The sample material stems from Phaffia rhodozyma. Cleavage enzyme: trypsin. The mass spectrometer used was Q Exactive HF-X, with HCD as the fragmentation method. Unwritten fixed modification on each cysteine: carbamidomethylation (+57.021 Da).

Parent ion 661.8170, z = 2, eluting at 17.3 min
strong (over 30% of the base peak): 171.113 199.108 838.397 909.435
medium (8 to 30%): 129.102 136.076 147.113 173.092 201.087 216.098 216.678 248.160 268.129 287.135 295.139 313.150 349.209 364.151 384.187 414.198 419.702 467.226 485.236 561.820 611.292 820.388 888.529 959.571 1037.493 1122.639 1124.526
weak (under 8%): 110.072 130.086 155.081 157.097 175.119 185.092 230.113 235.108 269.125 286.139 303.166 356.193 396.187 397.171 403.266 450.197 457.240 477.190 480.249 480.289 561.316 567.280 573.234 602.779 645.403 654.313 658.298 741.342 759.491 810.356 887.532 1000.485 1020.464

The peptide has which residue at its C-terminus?
K, that is, lysine.

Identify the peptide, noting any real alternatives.
TPSQAPSSSMTTK
Reliability: very strong

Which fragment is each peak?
{"129.102": "y1-H2O", "130.086": "y1-NH3", "147.113": "y1", "157.097": "PS-CO internal", "171.113": "a2", "185.092": "PS internal", "199.108": "b2", "216.098": "SQ internal", "248.160": "y2", "268.129": "b3-H2O", "269.125": "SQA-H2O internal", "286.139": "b3", "287.135": "SQA internal", "295.139": "PSQ-H2O internal", "313.150": "PSQ internal", "349.209": "y3", "384.187": "PSQA internal", "396.187": "b4-H2O", "397.171": "b4-NH3", "414.198": "b4", "419.702": "y8++", "457.240": "a5", "467.226": "b5-H2O", "480.249": "y4", "485.236": "b5", "567.280": "y5", "602.779": "y12-NH3++", "611.292": "y12++", "654.313": "y6", "741.342": "y7", "820.388": "y8-H2O", "838.397": "y8", "909.435": "y9", "1020.464": "y10-NH3", "1037.493": "y10", "1124.526": "y11"}

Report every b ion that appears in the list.
b2, b3, b4 and b5.